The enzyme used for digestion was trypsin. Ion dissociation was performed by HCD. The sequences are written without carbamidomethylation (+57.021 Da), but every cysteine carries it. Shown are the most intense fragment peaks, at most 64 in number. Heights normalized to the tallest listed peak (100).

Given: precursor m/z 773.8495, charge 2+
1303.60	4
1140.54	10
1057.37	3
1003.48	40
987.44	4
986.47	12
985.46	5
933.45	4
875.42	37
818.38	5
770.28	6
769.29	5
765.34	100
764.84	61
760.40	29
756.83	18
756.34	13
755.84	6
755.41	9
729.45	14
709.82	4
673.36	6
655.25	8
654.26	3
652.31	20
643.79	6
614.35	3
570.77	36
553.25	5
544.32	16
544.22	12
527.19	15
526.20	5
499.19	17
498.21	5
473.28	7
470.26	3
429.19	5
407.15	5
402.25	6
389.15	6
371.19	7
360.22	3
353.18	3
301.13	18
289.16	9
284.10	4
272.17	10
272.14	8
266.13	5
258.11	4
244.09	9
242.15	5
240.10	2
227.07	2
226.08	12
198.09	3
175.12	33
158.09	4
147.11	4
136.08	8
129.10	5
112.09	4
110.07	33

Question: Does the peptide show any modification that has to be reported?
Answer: Yes. Mods: deamidation on N2.

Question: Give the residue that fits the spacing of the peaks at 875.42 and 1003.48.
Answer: The residue mass of glutamine (Q) is 128.06, which matches the gap of 128.06.

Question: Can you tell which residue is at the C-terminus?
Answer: Arginine, written R.

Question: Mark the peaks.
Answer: 175.12: y1, 289.16: y2, 402.25: y3, 473.28: y4, 544.32: y5, 673.36: y6, 760.40: y7, 875.42: y8, 1003.48: y9, 1140.54: y10, 570.77: y10++, 1303.60: y11, 652.31: y11++, 709.82: y12++, 244.09: b2, 407.15: b3, 544.22: b4, 158.09: y1-NH3, 272.14: y2-NH3, 643.79: y11-NH3++, 226.08: b2-H2O, 227.07: b2-NH3, 389.15: b3-H2O, 526.20: b4-H2O, 527.19: b4-NH3, 654.26: b5-H2O, 655.25: b5-NH3, 769.29: b6-H2O, 764.84: precursor-H2O++, 765.34: precursor-NH3++, 266.13: internal HQ, 301.13: internal YH, 429.19: internal YHQ, 110.07: imm. H, 112.09: imm. R-NH3, 136.08: imm. Y

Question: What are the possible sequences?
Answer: QN[Deamidated]YHQDSEAAINR (very high, 98%)